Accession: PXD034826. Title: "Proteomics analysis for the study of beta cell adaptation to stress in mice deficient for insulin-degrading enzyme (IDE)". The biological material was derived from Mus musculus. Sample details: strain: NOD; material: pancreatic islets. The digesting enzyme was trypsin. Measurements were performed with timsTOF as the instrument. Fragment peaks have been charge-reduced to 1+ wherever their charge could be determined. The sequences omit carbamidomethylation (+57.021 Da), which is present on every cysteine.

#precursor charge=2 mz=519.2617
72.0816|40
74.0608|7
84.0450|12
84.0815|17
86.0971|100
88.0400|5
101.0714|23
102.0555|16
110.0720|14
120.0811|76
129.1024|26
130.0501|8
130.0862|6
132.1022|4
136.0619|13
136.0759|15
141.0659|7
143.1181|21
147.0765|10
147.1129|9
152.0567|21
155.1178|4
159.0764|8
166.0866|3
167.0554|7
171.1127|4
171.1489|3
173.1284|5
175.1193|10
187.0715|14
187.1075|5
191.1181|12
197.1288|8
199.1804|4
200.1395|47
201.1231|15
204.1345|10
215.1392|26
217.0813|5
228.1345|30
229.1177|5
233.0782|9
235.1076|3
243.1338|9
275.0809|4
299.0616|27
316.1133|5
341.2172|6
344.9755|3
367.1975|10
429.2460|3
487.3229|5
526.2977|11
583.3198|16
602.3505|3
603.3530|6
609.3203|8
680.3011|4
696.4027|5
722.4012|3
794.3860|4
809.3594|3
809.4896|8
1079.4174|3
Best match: ADEIEIYGK
Reliability: 85%
Alternative assignments: anything else [15%]
Formula: C46H72N10O17
Monoisotopic mass: 1036.5077 Da
Precursor mass error: +1.1 ppm
Matched intensity: 32%
Backbone bonds with an ion: 6 of 8
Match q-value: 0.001
Protein match: Monofunctional C1-tetrahydrofolate synthase, mitochondrial (Mthfd1l, Q3V3R1)
Order not shown by the fragments: A1-D2, E5-I6
Fragment annotation: 84.0450 immonium E-H2O, 84.0815 immonium K-NH3, 86.0971 immonium L/I, 88.0400 immonium D, 102.0555 immonium E, 129.1024 y1-H2O, 130.0862 y1-NH3, 136.0759 immonium Y, 147.1129 y1, 159.0764 a2, 187.0715 b2, 187.1075 y2-NH3, 204.1345 y2, 316.1133 b3, 367.1975 y3, 609.3203 y5, 722.4012 y6